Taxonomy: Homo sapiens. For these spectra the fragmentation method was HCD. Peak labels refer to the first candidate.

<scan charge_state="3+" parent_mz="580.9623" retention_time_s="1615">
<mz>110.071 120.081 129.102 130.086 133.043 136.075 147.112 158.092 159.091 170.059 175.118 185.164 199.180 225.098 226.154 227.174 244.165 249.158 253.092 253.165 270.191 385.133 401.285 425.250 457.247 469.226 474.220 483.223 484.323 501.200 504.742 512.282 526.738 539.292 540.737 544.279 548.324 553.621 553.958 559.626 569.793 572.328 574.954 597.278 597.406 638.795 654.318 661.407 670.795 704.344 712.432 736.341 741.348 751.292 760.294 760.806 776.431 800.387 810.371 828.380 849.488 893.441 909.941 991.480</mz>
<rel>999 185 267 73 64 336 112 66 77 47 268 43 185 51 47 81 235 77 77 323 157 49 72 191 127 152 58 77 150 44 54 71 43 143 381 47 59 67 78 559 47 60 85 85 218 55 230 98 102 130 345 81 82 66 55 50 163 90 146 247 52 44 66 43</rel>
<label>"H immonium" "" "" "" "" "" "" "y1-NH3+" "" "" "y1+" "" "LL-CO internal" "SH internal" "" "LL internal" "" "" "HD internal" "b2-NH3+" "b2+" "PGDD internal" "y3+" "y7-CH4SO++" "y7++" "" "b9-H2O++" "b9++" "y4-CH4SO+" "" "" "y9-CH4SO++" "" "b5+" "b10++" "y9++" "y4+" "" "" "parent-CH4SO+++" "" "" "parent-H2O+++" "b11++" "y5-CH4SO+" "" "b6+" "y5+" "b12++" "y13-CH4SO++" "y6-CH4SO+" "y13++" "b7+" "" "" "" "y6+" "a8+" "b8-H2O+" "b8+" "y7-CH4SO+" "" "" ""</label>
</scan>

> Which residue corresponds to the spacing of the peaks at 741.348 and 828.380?
The spacing of 87.032 matches serine (S), whose residue mass is 87.032.

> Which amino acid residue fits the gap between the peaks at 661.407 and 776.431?
Subtraction gives 115.024, which matches the residue mass of aspartate (D) (115.027).

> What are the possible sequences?
LRPGDDSSHDLM[+15.9949]LLR (99%)